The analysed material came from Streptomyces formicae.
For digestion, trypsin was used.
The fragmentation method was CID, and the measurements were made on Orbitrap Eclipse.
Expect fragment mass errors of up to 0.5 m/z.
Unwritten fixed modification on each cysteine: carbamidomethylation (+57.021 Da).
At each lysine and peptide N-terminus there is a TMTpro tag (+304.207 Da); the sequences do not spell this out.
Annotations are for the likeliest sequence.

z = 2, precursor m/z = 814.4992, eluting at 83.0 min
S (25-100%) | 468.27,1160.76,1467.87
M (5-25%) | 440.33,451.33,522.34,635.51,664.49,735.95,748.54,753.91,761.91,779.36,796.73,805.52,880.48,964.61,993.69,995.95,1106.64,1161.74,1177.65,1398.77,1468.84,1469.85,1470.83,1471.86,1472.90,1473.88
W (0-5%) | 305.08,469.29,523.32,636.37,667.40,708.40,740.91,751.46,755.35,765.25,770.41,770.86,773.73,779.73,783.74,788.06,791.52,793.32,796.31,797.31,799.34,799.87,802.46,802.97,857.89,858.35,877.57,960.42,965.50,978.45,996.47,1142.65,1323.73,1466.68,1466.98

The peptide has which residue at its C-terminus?
Residue: lysine (K).

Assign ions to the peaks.
451.33: y1, 522.34: y2, 635.51: y3, 748.54: y4, 877.57: y5, 964.61: y6, 1160.76: y8, 468.27: b1, 664.49: b3, 751.46: b4, 880.48: b5, 993.69: b6, 1106.64: b7, 1177.65: b8, 1142.65: y8-H2O, 440.33: a1, 805.52: p-H2O²⁺, 469.29: b1 13C, 523.32: y2 13C, 965.50: y6 13C, 1161.74: y8 13C

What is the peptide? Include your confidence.
YPVSEILAK (confidence 0.99)

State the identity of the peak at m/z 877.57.
Peak m/z 877.57 -> y5: the last 5 residues (EILAK), charge 1+.

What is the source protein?
maltose alpha-D-glucosyltransferase (KY5_5578c, A0A291QGE8), residues 304 to 312.

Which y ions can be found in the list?
y1, y2, y3, y4, y5, y6 and y8.

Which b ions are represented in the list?
b1, b3, b4, b5, b6, b7 and b8.